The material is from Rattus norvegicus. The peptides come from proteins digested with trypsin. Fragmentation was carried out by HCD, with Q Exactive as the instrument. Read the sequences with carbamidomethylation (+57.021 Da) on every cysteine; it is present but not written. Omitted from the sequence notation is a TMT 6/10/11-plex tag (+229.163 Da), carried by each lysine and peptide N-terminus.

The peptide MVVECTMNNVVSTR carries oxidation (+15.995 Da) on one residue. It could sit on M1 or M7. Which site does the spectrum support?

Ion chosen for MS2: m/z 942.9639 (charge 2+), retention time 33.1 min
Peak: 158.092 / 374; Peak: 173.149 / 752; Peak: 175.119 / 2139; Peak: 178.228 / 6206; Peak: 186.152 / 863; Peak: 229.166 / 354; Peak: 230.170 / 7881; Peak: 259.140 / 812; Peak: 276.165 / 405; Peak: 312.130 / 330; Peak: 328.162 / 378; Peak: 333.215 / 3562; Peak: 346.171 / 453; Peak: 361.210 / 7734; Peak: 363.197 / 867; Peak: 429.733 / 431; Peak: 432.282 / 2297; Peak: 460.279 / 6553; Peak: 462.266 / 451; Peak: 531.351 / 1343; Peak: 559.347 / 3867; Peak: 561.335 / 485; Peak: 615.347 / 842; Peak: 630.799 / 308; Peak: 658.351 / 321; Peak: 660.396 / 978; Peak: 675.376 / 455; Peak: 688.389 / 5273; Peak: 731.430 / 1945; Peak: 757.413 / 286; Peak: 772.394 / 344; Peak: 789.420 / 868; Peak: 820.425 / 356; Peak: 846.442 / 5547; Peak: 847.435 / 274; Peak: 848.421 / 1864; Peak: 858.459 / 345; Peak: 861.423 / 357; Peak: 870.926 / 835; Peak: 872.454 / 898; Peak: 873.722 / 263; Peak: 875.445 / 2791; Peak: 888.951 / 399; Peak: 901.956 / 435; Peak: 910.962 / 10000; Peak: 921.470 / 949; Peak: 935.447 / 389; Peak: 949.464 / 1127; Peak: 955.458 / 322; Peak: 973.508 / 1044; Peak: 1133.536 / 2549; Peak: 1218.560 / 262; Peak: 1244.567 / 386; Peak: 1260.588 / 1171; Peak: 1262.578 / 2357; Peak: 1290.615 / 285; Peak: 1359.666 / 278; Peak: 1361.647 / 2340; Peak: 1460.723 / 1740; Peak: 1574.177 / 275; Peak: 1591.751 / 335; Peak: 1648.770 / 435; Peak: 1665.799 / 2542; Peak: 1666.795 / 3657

M7 is the site: MVVECTM(+15.99)NNVVSTR. The signal assigned to b1 at 361.210, b2 at 460.279 and b4 at 688.389 is compatible with M7 and not with M1.

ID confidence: 99%
Annotation:
  158.092 y1-17
  175.119 y1
  230.170 tag ion
  259.140 y2-17
  276.165 y2
  328.162 int(NNV)
  333.215 a1
  346.171 y3-17
  361.210 b1
  363.197 y3
  432.282 a2
  460.279 b2
  462.266 y4
  531.351 a3
  559.347 b3
  561.335 y5
  658.351 y6-17
  660.396 a4
  675.376 y6
  688.389 b4
  772.394 y7-17
  789.420 y7
  820.425 a5
  848.421 b5
  872.454 y8-64
  910.962 precursor-64^2
  921.470 a6
  949.464 b6
  973.508 y9-64
  1133.536 y10-64
  1260.588 b9-64
  1262.578 y11-64
  1359.666 b10-64
  1361.647 y12-64
  1591.751 b12-18